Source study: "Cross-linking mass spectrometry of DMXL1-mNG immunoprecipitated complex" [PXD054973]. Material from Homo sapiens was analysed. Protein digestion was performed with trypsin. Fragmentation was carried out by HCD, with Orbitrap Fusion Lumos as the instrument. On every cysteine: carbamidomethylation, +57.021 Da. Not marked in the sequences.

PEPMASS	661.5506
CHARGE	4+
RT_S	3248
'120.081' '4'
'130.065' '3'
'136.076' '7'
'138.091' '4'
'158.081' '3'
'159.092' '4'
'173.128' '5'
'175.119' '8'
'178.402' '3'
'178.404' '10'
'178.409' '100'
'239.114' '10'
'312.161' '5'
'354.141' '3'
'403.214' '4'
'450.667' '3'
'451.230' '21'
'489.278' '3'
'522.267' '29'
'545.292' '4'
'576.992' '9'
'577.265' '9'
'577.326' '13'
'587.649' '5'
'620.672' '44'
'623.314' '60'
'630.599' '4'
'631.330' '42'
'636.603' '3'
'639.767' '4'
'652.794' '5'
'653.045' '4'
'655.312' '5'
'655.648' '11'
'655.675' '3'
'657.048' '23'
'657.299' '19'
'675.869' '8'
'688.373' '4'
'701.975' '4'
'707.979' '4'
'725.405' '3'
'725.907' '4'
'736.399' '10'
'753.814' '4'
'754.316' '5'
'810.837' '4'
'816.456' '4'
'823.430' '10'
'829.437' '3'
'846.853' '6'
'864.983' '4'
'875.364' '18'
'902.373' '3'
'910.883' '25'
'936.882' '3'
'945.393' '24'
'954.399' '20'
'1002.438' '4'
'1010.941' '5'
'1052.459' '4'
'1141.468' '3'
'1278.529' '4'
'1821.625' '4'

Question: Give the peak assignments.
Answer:
175.12  y1 +R
451.23  y3 +FE
522.27  y4 +A
623.31  y5 +T
312.16  y5^2+
736.40  y6 +L
823.43  y7 +S
239.11  b2 +TH
354.14  b3 +D
450.67  b8^2+
1141.47  b10 +LQ
1278.53  b11 +H
639.77  b11^2+
753.81  b13^2+ +PM
846.85  b14^2+ +W
875.36  b15^2+ +G
910.88  b16^2+ +A
954.40  b17^2+ +S
636.60  b17^3+
1010.94  b18^2+ +L
707.98  b19^3+ +T
403.21  y7-H2O^2+
902.37  b16-NH3^2+
945.39  b17-H2O^2+
1052.46  b19-H2O^2+
657.05  prec-H2O^4+
657.30  prec-NH3^4+
120.08  F immonium
159.09  W immonium
754.32  b13^2+ 13C

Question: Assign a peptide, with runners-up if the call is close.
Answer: THDGTCNNLQHPMWGASLTAFER (confidence 99%)

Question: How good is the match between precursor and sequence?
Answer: The calculated m/z equals 661.5511; accordingly, the error equals -0.8 ppm.

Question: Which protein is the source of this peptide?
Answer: Peroxidasin homolog (PXDN, Q92626), residues 743 to 765.

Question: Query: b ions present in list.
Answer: b2, b3, b8, b10, b11, b13, b14, b15, b16, b17, b18 and b19.

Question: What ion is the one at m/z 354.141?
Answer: m/z 354.141 is due to b3, that is, the first 3 residues (THD), charge 1+.